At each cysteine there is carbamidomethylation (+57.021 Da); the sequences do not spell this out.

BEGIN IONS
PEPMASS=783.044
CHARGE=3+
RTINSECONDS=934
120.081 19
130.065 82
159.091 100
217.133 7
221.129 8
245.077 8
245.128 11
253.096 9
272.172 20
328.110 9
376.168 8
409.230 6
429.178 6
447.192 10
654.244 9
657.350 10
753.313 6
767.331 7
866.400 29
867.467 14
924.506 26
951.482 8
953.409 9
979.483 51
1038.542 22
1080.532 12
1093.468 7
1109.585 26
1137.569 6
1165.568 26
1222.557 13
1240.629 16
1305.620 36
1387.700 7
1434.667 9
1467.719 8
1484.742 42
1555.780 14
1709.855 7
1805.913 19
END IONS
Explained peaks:
- y2 +PR, 272.172
- y3 +H, 409.230
- y5 +TF, 657.350
- y8 +GPL, 924.506
- y9 +N, 1038.542
- y10 +A, 1109.585
- y11 +M, 1240.629
- y12 +F, 1387.700
- y13 +P, 1484.742
- y14 +A, 1555.780
- b2 +ED, 245.077
- y13-NH3, 1467.719
- b3-H2O, 328.110
- internal-PFM, 376.168
- imm. F, 120.081
Interpretation: EDTFEAVAPFMANGPLTFHPR, 0.99
Mods: none
Elemental formula: C107H155N27O31S
Theoretical neutral mass: 2346.1103 Da
Bonds covered: 11 of 20
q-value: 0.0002
Residues whose order the peaks leave open: E1-D2, T3-V7, G14-L16, T17-F18, P20-R21

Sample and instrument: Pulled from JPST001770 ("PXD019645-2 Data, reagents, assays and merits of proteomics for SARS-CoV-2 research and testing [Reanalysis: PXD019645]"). The protease here was trypsin. Acquisition was done on Orbitrap Fusion Lumos.